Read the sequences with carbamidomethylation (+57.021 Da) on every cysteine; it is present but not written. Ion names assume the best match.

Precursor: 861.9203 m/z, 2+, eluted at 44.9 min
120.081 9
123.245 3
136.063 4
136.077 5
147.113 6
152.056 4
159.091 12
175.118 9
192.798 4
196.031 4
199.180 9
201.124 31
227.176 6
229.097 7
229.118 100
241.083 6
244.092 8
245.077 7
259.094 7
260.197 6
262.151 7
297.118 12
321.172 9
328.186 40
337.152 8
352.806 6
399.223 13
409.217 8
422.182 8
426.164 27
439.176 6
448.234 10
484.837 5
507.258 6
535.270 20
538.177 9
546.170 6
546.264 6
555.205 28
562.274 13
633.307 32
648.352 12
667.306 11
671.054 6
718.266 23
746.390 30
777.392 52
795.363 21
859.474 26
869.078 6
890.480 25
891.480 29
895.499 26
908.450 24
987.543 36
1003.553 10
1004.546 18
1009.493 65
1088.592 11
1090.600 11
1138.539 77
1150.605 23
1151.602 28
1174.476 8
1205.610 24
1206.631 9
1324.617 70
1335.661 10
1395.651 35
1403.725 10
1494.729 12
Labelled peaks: 120.081 = Imm-F, 159.091 = Imm-W, 175.118 = y1, 201.124 = a2, 229.118 = b2, 241.083 = int EE-H2O, 259.094 = int EE, 262.151 = y2, 328.186 = b3, 399.223 = b4, 409.217 = y3, 667.306 = y5, 795.363 = y6, 908.450 = y7, 1009.493 = y8, 1138.539 = y9, 1324.617 = y10, 1395.651 = y11, 1494.729 = y12
Suggested sequence: VEVAWETLQEEFSR
Estimated confidence: secure, 99%
Mods: none; Cleavages seen: 11 of 13; Protein match: Dynamin-like GTPase OPA1, mitochondrial (OPA1, O60313); Precursor neutral mass: 1721.826 Da
Probably co-isolated: QANEEYQILANSWR [z=2] - 562.274 = y4, 633.307 = y5, 746.390 = y6, 859.474 = y7, 1150.605 = y9

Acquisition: The sample was prepared from Homo sapiens. Note that fragmentation was by HCD.